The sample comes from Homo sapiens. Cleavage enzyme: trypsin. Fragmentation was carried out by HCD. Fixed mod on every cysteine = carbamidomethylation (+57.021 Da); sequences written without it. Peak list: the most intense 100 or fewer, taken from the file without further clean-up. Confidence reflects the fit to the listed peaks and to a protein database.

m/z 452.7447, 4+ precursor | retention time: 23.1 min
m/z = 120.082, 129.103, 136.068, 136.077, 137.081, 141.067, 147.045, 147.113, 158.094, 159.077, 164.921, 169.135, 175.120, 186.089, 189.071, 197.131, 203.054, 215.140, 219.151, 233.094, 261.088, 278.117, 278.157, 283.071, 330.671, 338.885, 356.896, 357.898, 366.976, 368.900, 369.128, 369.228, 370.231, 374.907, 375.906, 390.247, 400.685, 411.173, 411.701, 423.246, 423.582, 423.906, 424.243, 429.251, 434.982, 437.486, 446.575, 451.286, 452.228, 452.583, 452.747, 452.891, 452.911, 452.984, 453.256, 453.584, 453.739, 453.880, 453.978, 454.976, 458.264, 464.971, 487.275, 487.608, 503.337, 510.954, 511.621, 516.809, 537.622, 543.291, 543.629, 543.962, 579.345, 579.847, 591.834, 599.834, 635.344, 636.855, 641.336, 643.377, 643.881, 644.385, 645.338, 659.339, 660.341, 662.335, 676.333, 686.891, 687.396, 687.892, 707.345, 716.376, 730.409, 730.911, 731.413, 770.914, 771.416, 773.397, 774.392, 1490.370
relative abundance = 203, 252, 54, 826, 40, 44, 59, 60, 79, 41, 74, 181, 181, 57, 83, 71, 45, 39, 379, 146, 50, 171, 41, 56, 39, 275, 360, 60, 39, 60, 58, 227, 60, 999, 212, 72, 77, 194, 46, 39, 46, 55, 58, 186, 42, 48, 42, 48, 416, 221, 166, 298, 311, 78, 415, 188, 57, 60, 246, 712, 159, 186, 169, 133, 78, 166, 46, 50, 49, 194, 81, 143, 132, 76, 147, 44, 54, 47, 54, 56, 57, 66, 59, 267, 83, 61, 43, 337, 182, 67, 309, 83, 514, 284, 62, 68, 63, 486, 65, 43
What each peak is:
  136.077 Imm-Y
  137.081 Imm-Y isotope
  158.094 y1-NH3
  175.120 y1
  261.088 b2-NH3
  278.117 b2
  390.247 y3
  429.251 y10+++
  452.747 parent++++
  458.264 y11+++
  487.275 y12+++
  487.608 y12+++ isotope
  503.337 y4
  510.954 y13+++
  579.345 y9++
  579.847 y9++ isotope
  643.377 y10++
  643.881 y10++ isotope
  644.385 y10++ 2nd isotope
  686.891 y11++
  687.396 y11++ isotope
  687.892 y11++ 2nd isotope
  730.409 y12++
  730.911 y12++ isotope
  731.413 y12++ 2nd isotope
Putative peptide: YNASSQQQREIIKSR - 99%
Mods: none
Molecular formula: C75H126N26O26
Calculated mass: 1806.9337 Da
Source protein: Rho GTPase-activating protein 12 (ARHGAP12, Q8IWW6)
Position in protein: 391-405
Precursor neutral mass: 1806.950 Da